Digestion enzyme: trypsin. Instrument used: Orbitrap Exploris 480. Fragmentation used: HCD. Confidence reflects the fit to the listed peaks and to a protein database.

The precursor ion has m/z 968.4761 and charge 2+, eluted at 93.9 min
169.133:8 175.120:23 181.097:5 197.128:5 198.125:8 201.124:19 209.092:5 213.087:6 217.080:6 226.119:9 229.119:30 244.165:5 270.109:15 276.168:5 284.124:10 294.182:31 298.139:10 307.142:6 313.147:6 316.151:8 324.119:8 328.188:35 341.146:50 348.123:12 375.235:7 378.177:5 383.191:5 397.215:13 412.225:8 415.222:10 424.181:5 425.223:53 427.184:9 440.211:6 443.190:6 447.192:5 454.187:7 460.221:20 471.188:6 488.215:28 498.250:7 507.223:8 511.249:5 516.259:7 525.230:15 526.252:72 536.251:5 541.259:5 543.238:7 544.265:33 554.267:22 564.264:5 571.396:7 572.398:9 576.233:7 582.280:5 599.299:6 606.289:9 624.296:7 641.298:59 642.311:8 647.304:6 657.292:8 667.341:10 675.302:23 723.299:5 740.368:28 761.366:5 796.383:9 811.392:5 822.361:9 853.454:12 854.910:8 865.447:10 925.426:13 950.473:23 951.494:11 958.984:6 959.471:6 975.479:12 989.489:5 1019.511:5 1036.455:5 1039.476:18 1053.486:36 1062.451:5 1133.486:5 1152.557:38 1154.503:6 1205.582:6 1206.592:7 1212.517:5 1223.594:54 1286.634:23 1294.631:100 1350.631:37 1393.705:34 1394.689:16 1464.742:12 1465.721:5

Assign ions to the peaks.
{"y1": 175.120, "y3": 375.235, "y5": 667.341, "y6": 796.383, "y7": 925.426, "y8": 1053.486, "y9": 1152.557, "y10": 1223.594, "y11": 1294.631, "y12": 1393.705, "y13": 1464.742, "b6": 543.238, "b7": 642.311, "y8-17": 1036.455, "y10-18": 1205.582, "b5-18": 454.187, "b6-18": 525.230, "b7-18": 624.296, "b10-18": 865.447, "precursor-18^2": 959.471, "internal-GPD": 270.109, "internal-PDA": 284.124, "internal-GPDA": 341.146, "internal-PDAV": 383.191, "y10-18 M+1": 1206.592}

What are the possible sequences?
TTGPDAVAAVQEEYESLR
Confidence in the match: good